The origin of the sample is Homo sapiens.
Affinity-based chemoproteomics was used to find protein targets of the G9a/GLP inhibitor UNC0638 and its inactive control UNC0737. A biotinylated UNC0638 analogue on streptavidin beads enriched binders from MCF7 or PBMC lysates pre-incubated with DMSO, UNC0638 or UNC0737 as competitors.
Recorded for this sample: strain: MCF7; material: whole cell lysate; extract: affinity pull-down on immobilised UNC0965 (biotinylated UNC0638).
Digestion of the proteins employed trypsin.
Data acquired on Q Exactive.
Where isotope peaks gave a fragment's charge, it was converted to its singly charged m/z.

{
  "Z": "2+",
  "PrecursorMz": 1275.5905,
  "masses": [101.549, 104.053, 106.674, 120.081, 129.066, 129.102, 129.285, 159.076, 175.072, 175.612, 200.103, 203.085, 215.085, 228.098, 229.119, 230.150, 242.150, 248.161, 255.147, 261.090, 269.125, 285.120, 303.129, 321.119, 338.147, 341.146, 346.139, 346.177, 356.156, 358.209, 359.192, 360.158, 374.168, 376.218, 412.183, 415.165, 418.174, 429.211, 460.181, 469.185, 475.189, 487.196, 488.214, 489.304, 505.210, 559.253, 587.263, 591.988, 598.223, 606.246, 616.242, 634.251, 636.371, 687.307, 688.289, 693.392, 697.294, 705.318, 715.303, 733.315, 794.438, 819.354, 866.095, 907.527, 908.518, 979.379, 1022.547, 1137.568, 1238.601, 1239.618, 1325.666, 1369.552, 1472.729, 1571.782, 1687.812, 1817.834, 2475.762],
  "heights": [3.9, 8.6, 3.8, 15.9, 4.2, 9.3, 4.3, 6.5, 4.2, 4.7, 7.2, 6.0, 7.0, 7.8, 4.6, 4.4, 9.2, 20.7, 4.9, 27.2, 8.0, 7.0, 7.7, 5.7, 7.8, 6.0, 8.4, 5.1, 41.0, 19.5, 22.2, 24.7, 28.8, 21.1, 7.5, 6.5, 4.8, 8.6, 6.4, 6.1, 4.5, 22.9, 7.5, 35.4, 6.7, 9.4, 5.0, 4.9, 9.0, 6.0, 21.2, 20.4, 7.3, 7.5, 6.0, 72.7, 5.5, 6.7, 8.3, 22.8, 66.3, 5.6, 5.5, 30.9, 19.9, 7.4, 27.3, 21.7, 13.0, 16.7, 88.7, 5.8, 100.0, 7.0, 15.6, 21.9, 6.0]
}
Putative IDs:
1. SSAGAMEVMDVFSTDDLTGFLQTK: 99%
Formula: C109H172N26O40S2
Error: -0.0 ppm
Intensity explained: 78%
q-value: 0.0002
Protein match: rRNA methyltransferase 1, mitochondrial (MRM1, Q6IN84)
Protein's organism: Homo sapiens
Observed mass: 2549.166 Da
Fragment annotation: 248.161 = y2, 376.218 = y3, 489.304 = y4, 636.371 = y5, 693.392 = y6, 794.438 = y7, 907.527 = y8, 1022.547 = y9, 1137.568 = y10, 1325.666 = y12, 1472.729 = y13, 1571.782 = y14, 1817.834 = y16, 175.072 = b2, 303.129 = b4, 374.168 = b5, 505.210 = b6, 634.251 = b7, 733.315 = b8, 979.379 = b10, 129.102 = y1-18, 230.150 = y2-18, 358.209 = y3-18, 359.192 = y3-17, 228.098 = b3-18, 285.120 = b4-18, 356.156 = b5-18, 487.196 = b6-18, 616.242 = b7-18, 715.303 = b8-18, 705.318 = a8, 129.066 = internal-AG, 159.076 = internal-SA, 200.103 = internal-AGA, 203.085 = internal-AM, 229.119 = internal-EV, 242.150 = internal-LQ, 261.090 = internal-ME, 360.158 = internal-MEV, 475.189 = internal-EVMD, 104.053 = M immonium, 120.081 = F immonium